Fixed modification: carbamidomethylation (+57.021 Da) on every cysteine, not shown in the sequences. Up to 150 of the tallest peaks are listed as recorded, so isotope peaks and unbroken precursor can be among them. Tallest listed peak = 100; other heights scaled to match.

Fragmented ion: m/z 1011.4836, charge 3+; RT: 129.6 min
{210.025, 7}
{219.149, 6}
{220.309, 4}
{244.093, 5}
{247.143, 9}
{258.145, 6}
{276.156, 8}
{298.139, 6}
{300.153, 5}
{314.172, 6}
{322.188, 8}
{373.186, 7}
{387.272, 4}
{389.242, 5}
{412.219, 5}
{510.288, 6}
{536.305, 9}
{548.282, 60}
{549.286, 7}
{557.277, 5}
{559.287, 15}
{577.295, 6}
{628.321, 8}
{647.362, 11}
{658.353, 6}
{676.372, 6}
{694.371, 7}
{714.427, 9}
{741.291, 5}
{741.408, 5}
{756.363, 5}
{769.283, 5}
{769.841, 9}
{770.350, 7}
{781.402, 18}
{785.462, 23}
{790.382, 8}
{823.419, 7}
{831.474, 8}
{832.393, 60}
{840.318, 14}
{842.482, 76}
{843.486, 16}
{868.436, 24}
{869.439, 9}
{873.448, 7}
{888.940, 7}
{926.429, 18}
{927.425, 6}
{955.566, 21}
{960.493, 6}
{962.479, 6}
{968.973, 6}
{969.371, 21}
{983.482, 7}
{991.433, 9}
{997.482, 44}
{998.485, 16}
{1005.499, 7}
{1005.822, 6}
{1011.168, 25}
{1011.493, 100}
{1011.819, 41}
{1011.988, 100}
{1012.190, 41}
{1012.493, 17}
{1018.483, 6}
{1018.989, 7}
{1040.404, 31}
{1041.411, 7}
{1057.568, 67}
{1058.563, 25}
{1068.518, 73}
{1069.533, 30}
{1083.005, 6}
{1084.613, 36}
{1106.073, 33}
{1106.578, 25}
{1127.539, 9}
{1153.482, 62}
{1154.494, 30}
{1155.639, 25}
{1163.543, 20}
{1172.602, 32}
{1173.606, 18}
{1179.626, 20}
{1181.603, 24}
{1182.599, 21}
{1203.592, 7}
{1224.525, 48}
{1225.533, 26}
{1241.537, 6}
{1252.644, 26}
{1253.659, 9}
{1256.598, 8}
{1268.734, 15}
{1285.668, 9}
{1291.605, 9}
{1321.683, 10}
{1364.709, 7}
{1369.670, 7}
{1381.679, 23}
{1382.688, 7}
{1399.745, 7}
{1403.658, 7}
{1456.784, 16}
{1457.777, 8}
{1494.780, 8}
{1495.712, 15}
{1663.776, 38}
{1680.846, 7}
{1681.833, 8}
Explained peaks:
mz,ion
1068.518,y10
1153.482,b10
832.393,y16-NH3^2
1224.525,b11
997.482,y9
1663.776,y16-NH3
1040.404,b9
1154.494,b10 M+1
1252.644,y12
1225.533,b11 M+1
1181.603,y11
868.436,y8
1381.679,y13
969.371,b8
1182.599,y11 M+1
926.429,b17^2
781.402,y7
998.485,y9 M+1
840.318,b7
769.841,b14^2
869.439,y8 M+1
536.305,y4
1494.780,y14
276.156,y2
1680.846,y16
1382.688,y13 M+1
1041.411,b9 M+1
1005.499,precursor-H2O^3
1018.989,b19^2 M+1
694.371,y6
258.145,y2-H2O
314.172,int. EAI
1083.005,b20^2
676.372,y6-H2O
1018.483,b19^2
389.242,y3
244.093,int. DQ
741.291,a6
769.283,b6
300.153,int. GEL
Leading candidate: (-17.03)-QYNDQHAEAIAKGELEALAESSSAFIEK [very strong]
Elemental formula: C132H202N34O48
Cleavages seen: 19 of 27
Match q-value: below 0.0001
Organism: Pseudomonas aeruginosa
Observed mass: 3031.429 Da
Stretches of unproven order: Q1-H6, G13-E14, S23-A24, E27-K28
Likely also present: SASLAFVFPGQGSQSLGMLAELGAQQALVR/3 at m/z 1011.87, with y3 387.272, b6 577.295, y6 714.427, y7 785.462, y8 842.482, y9 955.566, y10 1084.613, y11 1155.639, y12 1268.734, y14 1456.784

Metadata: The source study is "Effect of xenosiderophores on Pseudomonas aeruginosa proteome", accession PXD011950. Biological source: Pseudomonas aeruginosa PAO1. The study asks how Pseudomonas aeruginosa changes its proteome when it senses siderophores made by other microbes (xenosiderophores). PAO1 was grown under iron starvation with or without different xenosiderophores, and cell lysates were analysed by shotgun proteomics in biological triplicates. Experimental condition: strain: PAO1; material: cell lysate; medium: iron-starvation medium. Peptides were produced with trypsin as the protease. The measurements were made on Q Exactive.